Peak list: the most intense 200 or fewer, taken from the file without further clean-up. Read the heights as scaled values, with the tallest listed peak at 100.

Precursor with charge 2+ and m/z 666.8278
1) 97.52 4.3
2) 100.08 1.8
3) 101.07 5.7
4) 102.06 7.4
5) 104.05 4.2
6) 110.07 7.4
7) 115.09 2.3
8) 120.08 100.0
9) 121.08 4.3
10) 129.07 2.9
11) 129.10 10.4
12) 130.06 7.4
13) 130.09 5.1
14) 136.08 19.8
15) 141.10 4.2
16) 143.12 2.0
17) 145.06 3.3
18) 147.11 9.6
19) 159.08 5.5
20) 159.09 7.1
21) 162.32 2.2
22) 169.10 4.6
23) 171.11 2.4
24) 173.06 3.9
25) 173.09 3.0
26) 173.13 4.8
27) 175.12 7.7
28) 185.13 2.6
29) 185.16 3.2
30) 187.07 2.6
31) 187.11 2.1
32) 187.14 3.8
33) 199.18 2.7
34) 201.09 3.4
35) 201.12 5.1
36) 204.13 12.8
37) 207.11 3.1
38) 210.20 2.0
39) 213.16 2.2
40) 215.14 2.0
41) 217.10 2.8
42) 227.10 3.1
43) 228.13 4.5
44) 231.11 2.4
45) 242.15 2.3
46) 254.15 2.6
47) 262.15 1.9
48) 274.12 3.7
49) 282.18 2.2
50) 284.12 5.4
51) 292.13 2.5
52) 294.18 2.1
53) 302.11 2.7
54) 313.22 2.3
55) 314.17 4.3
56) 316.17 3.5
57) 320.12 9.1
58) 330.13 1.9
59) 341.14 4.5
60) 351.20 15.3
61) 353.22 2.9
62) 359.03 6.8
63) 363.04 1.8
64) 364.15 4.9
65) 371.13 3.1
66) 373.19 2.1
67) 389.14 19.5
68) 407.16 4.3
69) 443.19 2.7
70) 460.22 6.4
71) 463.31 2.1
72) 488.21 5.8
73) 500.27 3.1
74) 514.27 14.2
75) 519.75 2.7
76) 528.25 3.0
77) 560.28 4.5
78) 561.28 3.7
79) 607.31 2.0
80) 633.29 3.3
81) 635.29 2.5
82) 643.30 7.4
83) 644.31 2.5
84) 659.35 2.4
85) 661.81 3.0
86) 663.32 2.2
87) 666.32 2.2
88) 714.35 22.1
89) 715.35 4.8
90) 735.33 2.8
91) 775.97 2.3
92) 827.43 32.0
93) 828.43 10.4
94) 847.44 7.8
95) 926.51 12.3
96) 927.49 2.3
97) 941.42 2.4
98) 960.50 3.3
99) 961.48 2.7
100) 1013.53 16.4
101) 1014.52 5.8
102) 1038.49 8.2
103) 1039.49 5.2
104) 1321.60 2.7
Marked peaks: 102.06 (immonium E); 120.08 (immonium F); 121.08 (immonium F 13C); 129.10 (y1-H2O); 130.09 (y1-NH3); 136.08 (immonium Y); 145.06 (a2); 147.11 (y1); 173.06 (b2); 173.09 (internal AE-CO); 185.13 (internal IA); 185.16 (internal VI-CO); 187.11 (y2-NH3); 201.09 (internal AE); 204.13 (y2); 213.16 (internal VI); 292.13 (a3); 302.11 (b3-H2O); 314.17 (internal IAE); 320.12 (b3); 351.20 (y3); 364.15 (internal AEY); 389.14 (b4-H2O); 407.16 (b4); 488.21 (b5-H2O); 514.27 (y4); 643.30 (y5); 714.35 (y6); 715.35 (y6 13C); 827.43 (y7); 828.43 (y7 13C); 926.51 (y8); 1013.53 (y9)
First choice: DGFSVIAEYFGK - confident
Calculated mass: 1331.6398 Da | Precursor mass error: +1.0 ppm | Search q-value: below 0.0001 | Measured neutral mass: 1331.641 Da | Order not shown by the fragments: D1-G2

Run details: Sample source (organism): Arabidopsis thaliana. Conditions of this sample: material: seedlings; time: 8 days growth, 6 h biotin labelling; medium: liquid medium; extract: streptavidin-purified biotinylated proteins, on-bead trypsin digest. The proteins were cleaved with trypsin. Mass spectrometer: Q Exactive Plus.